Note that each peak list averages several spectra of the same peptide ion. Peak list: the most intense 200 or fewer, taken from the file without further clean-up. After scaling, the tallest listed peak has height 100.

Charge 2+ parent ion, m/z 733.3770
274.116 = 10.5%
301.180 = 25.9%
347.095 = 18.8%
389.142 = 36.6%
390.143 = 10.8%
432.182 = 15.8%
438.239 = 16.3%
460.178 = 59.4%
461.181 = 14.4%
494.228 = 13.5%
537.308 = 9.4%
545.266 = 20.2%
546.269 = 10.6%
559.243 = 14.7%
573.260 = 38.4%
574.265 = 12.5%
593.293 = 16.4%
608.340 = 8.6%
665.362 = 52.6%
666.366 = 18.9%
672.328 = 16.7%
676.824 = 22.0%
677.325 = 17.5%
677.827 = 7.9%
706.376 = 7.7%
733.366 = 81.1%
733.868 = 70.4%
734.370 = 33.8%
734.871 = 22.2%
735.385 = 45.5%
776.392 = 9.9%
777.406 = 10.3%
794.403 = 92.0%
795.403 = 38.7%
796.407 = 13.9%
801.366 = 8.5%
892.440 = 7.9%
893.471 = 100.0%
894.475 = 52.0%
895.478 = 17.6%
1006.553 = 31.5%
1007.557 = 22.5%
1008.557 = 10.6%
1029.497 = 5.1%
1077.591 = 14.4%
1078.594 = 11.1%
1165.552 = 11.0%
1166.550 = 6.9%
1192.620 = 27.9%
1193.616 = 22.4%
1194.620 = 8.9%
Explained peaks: b2 at 274.12, y3 at 301.18, internal C[+57.0215]DA at 347.10, b3 at 389.14, b3 13C at 390.14, a4 at 432.18, y4 at 438.24, b4 at 460.18, b4 13C at 461.18, y5 at 537.31, a5 at 545.27, a5 13C at 546.27, b5 at 573.26, b5 13C at 574.27, y6 at 608.34, y7 at 665.36, y7 13C at 666.37, b6 at 672.33, y13²⁺ at 676.82, y13²⁺ 13C at 677.33, y13²⁺ 13C2 at 677.83, parent²⁺ at 733.37, parent²⁺ 13C at 733.87, parent²⁺ 13C2 at 734.37, parent²⁺ 13C3 at 734.87, y8-H2O at 776.39, y8 at 794.40, y8 13C at 795.40, y8 13C2 at 796.41, b7 at 801.37, y9 at 893.47, y9 13C at 894.48, y9 13C2 at 895.48, y10 at 1006.55, y10 13C at 1007.56, y10 13C2 at 1008.56, y11 at 1077.59, y11 13C at 1078.59, b11 at 1165.55, b11 13C at 1166.55, y12 at 1192.62, y12 13C at 1193.62, y12 13C2 at 1194.62
Candidates, best first:
* LC[+57.0215]DALVEGAVHPGK [high]
Modifications: carbamidomethylation on C2
Monoisotopic mass: 1464.7395 Da
Cleavages seen: 11 of 13

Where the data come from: Organism of origin: Zea mays. Frag. method: CID.